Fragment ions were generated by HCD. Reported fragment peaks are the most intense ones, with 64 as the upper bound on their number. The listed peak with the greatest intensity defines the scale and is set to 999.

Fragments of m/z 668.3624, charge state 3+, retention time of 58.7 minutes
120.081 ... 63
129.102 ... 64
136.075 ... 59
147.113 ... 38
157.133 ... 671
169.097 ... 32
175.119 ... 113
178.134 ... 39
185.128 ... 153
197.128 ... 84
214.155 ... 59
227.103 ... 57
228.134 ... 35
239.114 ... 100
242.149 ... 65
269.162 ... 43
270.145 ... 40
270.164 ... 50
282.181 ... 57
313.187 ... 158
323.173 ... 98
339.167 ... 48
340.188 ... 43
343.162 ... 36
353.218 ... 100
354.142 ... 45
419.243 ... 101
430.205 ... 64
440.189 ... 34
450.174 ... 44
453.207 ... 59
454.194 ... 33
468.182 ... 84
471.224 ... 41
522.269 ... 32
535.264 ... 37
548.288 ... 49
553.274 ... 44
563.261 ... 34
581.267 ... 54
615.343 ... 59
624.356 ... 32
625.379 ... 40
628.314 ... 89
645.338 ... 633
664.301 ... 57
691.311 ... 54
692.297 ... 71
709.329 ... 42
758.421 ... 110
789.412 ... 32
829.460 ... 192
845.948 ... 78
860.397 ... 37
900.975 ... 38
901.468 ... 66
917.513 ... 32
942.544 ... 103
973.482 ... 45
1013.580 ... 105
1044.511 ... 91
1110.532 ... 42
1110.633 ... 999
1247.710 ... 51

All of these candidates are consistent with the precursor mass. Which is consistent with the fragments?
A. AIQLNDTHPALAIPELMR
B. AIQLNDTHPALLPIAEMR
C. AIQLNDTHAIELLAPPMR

A
Matched b and y ions stand at 15 for A, 11 for B and 8 for C.

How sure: very high
Ions assigned: 1110.63 [y10]; 157.13 [a2]; 645.34 [y5]; 829.46 [y7]; 313.19 [b3]; 185.13 [b2]; 175.12 [y1]; 758.42 [y6]; 1013.58 [y9]; 942.54 [y8]; 419.24 [y3]; 239.11 [internal TH]; 353.22 [internal PALA]; 323.17 [y5^2]; 1044.51 [b10-NH3]; 628.31 [y5-NH3]; 468.18 [internal NDTH]; 845.95 [y15^2]; 901.47 [y16-NH3^2]; 242.15 [internal IQ]; 214.16 [internal IQ-CO]; 615.34 [y11-H2O^2]; 227.10 [internal PE]; 282.18 [internal PAL]; 548.29 [y4]; 354.14 [internal DTH]; 973.48 [b9-NH3]; 340.19 [internal IPE]; 471.22 [internal PELM]; 900.98 [y16-H2O^2]; 343.16 [internal LND]; 228.13 [internal LN]; 522.27 [b10-H2O^2]; 789.41 [y14^2]; 169.10 [internal PA]; 624.36 [y11^2]